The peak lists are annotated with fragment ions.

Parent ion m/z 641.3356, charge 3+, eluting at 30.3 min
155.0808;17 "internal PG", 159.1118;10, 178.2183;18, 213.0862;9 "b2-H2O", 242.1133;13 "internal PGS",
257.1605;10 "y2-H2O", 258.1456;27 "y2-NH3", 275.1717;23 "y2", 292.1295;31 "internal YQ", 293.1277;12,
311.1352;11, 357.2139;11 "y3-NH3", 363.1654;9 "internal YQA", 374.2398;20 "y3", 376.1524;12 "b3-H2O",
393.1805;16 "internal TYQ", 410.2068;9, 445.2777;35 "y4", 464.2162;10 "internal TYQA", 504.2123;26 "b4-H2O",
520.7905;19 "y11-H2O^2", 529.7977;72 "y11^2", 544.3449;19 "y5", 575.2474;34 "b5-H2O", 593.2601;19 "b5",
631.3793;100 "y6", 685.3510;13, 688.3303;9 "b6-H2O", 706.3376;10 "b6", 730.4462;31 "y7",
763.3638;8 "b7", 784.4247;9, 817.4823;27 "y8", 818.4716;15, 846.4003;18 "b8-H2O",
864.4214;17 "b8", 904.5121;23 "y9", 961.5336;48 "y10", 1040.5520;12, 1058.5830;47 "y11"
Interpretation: ETYQALGTPGSSVSVAVQK
Conf.: 0.99
Other candidates: none found
Mods: none
Formula: C83H136N22O30
Calculated monoisotopic mass: 1920.9793 Da
Explained intensity: 88%
Backbone bonds with an ion: 13 of 18

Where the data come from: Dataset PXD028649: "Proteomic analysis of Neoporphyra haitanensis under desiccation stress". The sample originates from Pyropia haitanensis. Recorded for this sample: material: thalli; treatment: desiccation to 5% relative water content. The protease used was trypsin. Spectra were recorded on Orbitrap Fusion Lumos using HCD fragmentation.